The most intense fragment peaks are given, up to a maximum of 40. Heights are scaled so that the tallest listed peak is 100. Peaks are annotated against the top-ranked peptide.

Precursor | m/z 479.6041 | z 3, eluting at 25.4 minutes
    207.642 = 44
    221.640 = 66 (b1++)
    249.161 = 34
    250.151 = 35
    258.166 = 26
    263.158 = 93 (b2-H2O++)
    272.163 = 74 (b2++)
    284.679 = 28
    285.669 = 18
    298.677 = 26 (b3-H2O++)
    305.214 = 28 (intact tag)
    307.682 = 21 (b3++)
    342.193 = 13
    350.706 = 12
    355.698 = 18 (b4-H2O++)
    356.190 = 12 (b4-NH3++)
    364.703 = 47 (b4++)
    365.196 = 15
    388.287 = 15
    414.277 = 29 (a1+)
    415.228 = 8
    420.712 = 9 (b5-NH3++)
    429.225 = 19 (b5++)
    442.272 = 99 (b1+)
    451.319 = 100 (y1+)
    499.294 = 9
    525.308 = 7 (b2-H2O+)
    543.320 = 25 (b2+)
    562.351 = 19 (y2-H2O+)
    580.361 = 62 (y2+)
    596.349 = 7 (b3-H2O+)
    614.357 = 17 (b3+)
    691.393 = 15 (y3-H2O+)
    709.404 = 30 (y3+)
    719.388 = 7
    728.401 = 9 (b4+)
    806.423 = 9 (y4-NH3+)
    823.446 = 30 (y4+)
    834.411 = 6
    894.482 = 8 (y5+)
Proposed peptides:
1. [TMTpro]-HTANEEK[TMTpro]: 99%
Modified residues: a TMTpro tag on the N-terminus and a TMTpro tag on K7
Theoretical neutral mass: 1435.7916 Da
Mass error: -0.8 ppm
Backbone bonds with an ion: 6 of 6
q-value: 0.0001
Residues the ladder does not order: none

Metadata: The protease here was trypsin. What were the spectra measured on? Orbitrap Fusion Lumos.